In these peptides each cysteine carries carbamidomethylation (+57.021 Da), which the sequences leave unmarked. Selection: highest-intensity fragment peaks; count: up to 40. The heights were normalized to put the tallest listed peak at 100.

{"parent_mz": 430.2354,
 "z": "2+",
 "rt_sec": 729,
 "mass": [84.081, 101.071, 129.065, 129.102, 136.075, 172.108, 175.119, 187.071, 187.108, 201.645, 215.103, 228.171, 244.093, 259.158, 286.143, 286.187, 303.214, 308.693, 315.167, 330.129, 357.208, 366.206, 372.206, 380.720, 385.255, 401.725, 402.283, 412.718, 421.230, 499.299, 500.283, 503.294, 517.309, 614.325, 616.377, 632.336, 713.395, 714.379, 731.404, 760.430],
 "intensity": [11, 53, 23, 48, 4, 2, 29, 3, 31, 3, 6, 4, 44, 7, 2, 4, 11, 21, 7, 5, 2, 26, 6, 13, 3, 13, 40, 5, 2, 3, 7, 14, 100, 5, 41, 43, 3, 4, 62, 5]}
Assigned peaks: y1 175.119, y2 303.214, y3 402.283, y4 517.309, y4^2+ 259.158, y5 616.377, y5^2+ 308.693, y6 731.404, y6^2+ 366.206, y7^2+ 401.725, b2 129.065, b3 244.093, y2-NH3 286.187, y3-NH3 385.255, y4-H2O 499.299, y4-NH3 500.283, y6-H2O 713.395, y6-NH3 714.379, a2 101.071, p-H2O^2+ 421.230, AD internal 187.071, DV-CO internal 187.108, DV internal 215.103, VK internal 228.171, DVD internal 330.129, imm(K-NH3) 84.081
Sequences that fit:
1) GADVDVKR: 99%
PTMs: none | Chemical formula: C35H62N12O13 | Calculated mass: 858.4559 Da | Precursor error: +0.4 ppm | Intensity explained: 78% | From protein: Rubredoxin family protein (KIW84_025499, A0A9D4YKM3) | Residues: 158-165 | Measured neutral mass: 858.456 Da

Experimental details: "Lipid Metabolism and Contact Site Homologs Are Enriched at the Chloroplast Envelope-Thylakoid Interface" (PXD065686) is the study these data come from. Source organism: Lathyrus oleraceus. Sample conditions: material: chloroplast membrane fraction; extract: sucrose gradient membrane fraction, in-gel tryptic digest. The protease here was trypsin. MS/MS acquired on Orbitrap Eclipse.